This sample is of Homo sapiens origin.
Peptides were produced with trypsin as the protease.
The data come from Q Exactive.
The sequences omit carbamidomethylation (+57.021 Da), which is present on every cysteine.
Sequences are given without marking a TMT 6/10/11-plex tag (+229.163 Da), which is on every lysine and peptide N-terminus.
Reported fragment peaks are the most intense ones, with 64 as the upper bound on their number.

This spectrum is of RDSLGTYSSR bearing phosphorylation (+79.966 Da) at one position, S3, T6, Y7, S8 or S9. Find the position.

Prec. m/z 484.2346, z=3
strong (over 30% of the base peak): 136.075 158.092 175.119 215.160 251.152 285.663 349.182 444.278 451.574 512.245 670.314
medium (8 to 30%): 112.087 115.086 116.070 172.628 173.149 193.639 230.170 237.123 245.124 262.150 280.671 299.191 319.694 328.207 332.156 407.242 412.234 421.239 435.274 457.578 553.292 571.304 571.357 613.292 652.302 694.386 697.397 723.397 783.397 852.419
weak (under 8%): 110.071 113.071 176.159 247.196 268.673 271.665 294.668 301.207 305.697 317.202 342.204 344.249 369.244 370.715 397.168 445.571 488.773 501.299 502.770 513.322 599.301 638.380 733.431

What is seen for y5 at 613.292, y6 at 670.314 and y7 at 783.397 fits S3 and does not fit T6. Take y4 at 512.245, y5 at 613.292 and y6 at 670.314: this evidence fits S3 and not Y7. S3 accounts for y3 at 349.182, y4 at 512.245 and y6 at 670.314, which S8 cannot do. Position of the modification: S3. Written out: RDS[Phospho]LGTYSSR.

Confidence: confident, 99%
Fragment matches:
112.09: imm R-NH3
136.08: imm Y
158.09: y1-NH3
175.12: y1
193.64: b1²⁺
230.17: tag ion
245.12: y2-NH3
251.15: b2²⁺
262.15: y2
285.66: b3-H3PO4²⁺
332.16: y3-NH3
342.20: b4-H3PO4²⁺
349.18: y3
370.72: b5-H3PO4²⁺
421.24: b6-H3PO4²⁺
451.57: prec-H3PO4³⁺
501.30: b2
502.77: b7-H3PO4²⁺
512.25: y4
613.29: y5
652.30: y6-H2O
670.31: y6
783.40: y7
852.42: y8-H3PO4